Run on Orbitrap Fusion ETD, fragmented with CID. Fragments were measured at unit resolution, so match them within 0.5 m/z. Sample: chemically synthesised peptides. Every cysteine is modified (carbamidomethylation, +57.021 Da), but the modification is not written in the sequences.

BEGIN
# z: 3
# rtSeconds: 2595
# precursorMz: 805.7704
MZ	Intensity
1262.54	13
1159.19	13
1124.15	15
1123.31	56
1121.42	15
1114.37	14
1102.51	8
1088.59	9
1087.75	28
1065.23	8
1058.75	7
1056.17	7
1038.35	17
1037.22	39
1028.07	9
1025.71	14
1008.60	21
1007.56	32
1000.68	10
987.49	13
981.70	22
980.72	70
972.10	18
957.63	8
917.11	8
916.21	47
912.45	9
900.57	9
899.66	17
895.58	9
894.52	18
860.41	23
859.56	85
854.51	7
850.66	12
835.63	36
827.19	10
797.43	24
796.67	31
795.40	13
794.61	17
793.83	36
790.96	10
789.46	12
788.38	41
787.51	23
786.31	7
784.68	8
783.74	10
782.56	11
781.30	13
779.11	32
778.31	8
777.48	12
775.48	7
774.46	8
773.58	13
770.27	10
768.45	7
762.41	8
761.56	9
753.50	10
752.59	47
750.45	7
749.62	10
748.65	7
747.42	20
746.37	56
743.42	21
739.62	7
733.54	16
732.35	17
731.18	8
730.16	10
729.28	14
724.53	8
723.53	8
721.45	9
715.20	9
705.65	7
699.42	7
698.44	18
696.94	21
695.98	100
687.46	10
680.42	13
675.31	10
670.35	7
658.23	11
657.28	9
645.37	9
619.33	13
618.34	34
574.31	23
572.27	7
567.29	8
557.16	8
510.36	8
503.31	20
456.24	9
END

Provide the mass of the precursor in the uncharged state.
In daltons, 2414.289, from (m/z − 1.00728) × 3.

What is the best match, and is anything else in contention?
VAATLEILTLKDCQIQDSQLR [firm, 99%]

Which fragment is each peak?
y4 = 503.31; y5 = 618.34; y6 = 746.37; y8 = 987.49; y10 = 1262.54; y11++ = 695.98; y12++ = 752.59; y15++ = 916.21; y16++ = 980.72; y17++ = 1037.22; y18++ = 1087.75; y19++ = 1123.31; b5 = 456.24; b7 = 698.44; b9 = 912.45; b10 = 1025.71; b13++ = 715.20; b14++ = 779.11; b15++ = 835.63; b16++ = 899.66; b18++ = 1000.68; b20++ = 1121.42; b6-H2O = 567.29; b7-H2O = 680.42; b9-H2O = 894.52; y7 or y14++ = 859.56; y5 M+1 = 619.33; b7 M+1 = 699.42; y6 M+1 = 747.42; b9-H2O M+1 = 895.58